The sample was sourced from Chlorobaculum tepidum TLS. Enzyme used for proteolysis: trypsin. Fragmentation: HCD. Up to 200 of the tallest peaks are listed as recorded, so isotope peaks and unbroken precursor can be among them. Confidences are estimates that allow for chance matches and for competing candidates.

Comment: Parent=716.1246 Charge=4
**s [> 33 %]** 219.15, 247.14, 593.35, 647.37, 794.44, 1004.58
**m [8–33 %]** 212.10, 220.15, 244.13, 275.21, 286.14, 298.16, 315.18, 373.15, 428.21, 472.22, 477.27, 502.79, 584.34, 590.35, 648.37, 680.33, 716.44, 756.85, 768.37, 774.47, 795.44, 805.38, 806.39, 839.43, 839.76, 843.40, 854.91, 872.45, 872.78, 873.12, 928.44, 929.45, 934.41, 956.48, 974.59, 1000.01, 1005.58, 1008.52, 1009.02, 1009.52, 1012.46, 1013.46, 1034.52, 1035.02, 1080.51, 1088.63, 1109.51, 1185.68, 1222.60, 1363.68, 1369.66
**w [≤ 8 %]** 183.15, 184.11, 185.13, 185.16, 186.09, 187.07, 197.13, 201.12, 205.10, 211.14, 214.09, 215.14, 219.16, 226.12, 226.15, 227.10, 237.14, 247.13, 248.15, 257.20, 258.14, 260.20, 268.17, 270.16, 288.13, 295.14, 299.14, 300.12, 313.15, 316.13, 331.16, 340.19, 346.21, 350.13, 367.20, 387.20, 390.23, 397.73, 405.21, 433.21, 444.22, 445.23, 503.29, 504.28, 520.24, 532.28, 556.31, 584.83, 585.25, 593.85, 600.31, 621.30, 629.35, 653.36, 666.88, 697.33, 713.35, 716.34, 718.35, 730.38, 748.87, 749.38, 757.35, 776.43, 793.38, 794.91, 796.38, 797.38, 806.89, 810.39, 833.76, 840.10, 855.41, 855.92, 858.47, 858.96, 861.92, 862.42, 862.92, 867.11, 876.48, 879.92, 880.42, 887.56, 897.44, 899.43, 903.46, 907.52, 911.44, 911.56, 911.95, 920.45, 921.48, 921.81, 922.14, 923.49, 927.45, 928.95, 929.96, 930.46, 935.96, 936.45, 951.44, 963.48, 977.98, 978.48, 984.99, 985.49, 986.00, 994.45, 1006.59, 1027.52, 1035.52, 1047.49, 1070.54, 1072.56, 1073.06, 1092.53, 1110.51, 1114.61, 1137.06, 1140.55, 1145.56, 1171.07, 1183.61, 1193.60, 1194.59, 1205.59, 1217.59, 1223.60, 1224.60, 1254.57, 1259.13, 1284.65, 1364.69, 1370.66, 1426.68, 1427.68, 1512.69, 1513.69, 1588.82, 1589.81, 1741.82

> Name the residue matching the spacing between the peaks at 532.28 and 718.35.
Here the gap is 186.07, a match for tryptophan (W) with its residue mass of 186.08.

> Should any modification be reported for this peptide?
No, nothing to report.

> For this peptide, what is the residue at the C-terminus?
Lysine, symbol K.

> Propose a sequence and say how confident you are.
- VFVGEWKPSDKPKDEDPLFGLSDKK (prob. 0.99)

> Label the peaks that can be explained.
183.15 -> int PL-CO, 187.07 -> int GE, 201.12 -> int LS, 205.10 -> int FG, 211.14 -> int PL, 219.15 -> a2, 220.15 -> a2 M+1, 226.15 -> int KP, 244.13 -> int DK, 247.14 -> b2, 248.15 -> b2 M+1, 257.20 -> y2-H2O, 258.14 -> int GLS, 275.21 -> y2, 286.14 -> int VGE, 288.13 -> int EW-CO, 300.12 -> int PSD, 313.15 -> int SDK-H2O, 315.18 -> y6-H2O(2+), 316.13 -> int EW, 331.16 -> int SDK, 346.21 -> b3, 373.15 -> int GEW, 390.23 -> y3, 397.73 -> y7(2+), 405.21 -> int FGLS, 428.21 -> int KPSD, 433.21 -> int FVGE, 444.22 -> int EWK, 445.23 -> int EWK M+1, 472.22 -> int VGEW, 477.27 -> y4, 502.79 -> y9(2+), 503.29 -> y9(2+) M+1, 504.28 -> a5, 532.28 -> b5, 585.25 -> int PKDED, 590.35 -> y5, 647.37 -> y6, 648.37 -> y6 M+1, 653.36 -> int PSDKPK, 718.35 -> b6, 776.43 -> y7-H2O, 794.44 -> y7, 794.91 -> y14(2+), 795.44 -> y7 M+1, 839.43 -> y22(3+), 839.76 -> y22(3+) M+1, 840.10 -> y22(3+) M+2, 872.45 -> y23(3+), 872.78 -> y23(3+) M+1, 873.12 -> y23(3+) M+2, 907.52 -> y8, 920.45 -> b16-H2O(2+), 921.48 -> y24(3+), 921.81 -> y24(3+) M+1, 922.14 -> y24(3+) M+2, 929.45 -> b16(2+), 929.96 -> b16(2+) M+1, 930.46 -> b16(2+) M+2, 977.98 -> b17(2+), 978.48 -> b17(2+) M+1, 1000.01 -> y18-NH3(2+), 1004.58 -> y9, 1005.58 -> y9 M+1, 1006.59 -> y9 M+2, 1008.52 -> y18(2+), 1009.02 -> y18(2+) M+1, 1009.52 -> y18(2+) M+2, 1034.52 -> b18(2+), 1035.02 -> b18(2+) M+1, 1035.52 -> b18(2+) M+2, 1072.56 -> y19(2+), 1073.06 -> y19(2+) M+1, 1145.56 -> b10, 1363.68 -> y12, 1364.69 -> y12 M+1, 1588.82 -> y14, 1589.81 -> y14 M+1
Further peaks fit a co-eluting peptide: HVTAPDFPTGGIIYGYEGVR, 3+, precursor 717.03. Ions: 237.14 -> b2, 621.30 -> b6, 680.33 -> y6, 768.37 -> b7, 843.40 -> y7, 956.48 -> y8, 1080.51 -> b11, 1183.61 -> y11, 1193.60 -> b12, 1284.65 -> y12